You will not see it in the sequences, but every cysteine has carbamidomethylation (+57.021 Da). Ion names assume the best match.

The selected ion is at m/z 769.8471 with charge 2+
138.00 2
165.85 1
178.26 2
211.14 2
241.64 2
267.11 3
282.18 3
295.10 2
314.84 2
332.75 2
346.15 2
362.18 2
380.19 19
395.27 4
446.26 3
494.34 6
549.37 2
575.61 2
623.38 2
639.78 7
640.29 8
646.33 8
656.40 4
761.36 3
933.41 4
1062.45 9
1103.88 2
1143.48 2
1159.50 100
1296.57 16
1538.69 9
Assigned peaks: y5 at 646.33, y6 +D at 761.36, y8 +GD at 933.41, y9 +E at 1062.45, y10 +P at 1159.50, y11 +H at 1296.57, b3 +IEH at 380.19, y11-H2O++ at 639.78, b3-H2O at 362.18, precursor at 1538.69, int(EH) at 267.11, y11-H2O++ M+1 at 640.29
Interpretation: IEHPEGDDTWSPR - confident, 99%
Modified residues: none
Chemical formula: C66H95N19O24
Backbone bonds with an ion: 6 of 12
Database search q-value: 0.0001
Order not shown by the fragments: I1-E2, G6-D7, T9-R13

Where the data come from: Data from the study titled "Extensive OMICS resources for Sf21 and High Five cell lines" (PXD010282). Species in the dataset: Spodoptera frugiperda and Trichoplusia ni. Conditions of this sample: strain: High Five; material: cells; extract: tryptic peptides, high pH reversed-phase prefractionated; method: MaxQuant Andromeda peak list, HCD FTMS. Proteins were subjected to digestion with trypsin. The software merged each recognised isotope cluster into one peak at charge 1.